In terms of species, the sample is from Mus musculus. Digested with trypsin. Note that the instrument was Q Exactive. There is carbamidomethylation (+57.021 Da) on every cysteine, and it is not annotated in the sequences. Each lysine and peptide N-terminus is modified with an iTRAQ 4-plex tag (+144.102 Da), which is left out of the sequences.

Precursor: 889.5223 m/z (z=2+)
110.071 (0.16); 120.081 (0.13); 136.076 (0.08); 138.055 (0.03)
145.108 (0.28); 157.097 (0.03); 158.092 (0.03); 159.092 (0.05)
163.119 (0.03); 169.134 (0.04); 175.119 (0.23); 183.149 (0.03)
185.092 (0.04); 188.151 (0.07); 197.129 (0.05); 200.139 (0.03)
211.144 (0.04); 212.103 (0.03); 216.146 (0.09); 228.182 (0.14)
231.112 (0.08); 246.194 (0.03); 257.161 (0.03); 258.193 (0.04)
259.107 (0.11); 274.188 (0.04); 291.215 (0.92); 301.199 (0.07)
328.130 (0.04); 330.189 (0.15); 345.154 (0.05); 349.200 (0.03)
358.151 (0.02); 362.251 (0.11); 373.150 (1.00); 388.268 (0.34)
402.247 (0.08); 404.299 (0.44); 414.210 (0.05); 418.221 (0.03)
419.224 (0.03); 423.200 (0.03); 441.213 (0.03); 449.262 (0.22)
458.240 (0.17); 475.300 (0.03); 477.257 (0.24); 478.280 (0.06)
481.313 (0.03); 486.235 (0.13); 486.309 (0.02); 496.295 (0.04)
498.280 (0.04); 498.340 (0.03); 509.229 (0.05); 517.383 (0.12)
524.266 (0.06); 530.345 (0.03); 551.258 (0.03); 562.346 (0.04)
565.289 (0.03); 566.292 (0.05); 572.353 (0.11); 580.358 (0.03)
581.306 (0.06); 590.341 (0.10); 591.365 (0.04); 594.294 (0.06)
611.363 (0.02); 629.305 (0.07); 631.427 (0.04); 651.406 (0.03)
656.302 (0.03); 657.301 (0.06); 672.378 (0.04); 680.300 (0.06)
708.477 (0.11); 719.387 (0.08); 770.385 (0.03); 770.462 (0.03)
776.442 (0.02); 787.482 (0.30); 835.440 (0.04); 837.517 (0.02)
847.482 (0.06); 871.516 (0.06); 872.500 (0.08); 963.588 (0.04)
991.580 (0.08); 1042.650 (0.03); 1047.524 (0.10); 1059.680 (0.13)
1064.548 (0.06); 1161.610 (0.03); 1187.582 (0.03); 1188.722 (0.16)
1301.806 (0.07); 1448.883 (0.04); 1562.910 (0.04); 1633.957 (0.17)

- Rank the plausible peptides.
  ANFLEKPVLGFVR [90%]

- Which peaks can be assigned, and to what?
  y1	175.12
y2	274.19
y4	478.28
y5	591.37
y7	787.48
y8	1059.68
y8^2+	530.35
y9	1188.72
y10	1301.81
y10^2+	651.41
y11	1448.88
y12	1562.91
b1	216.15
b2	330.19
b3	477.26
b4	590.34
b5	719.39
b6	991.58
b6^2+	496.30
y1-17	158.09
y2-17	257.16
y7-17	770.46
y8-17	1042.65
a1	188.15
a3	449.26
a4	562.35
a6	963.59
imm. F	120.08
intact tag	145.11

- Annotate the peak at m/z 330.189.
  Peak m/z 330.189 -> b2: the first 2 residues (AN), charge 1+.

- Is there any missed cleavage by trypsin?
  Missed cleavages: none.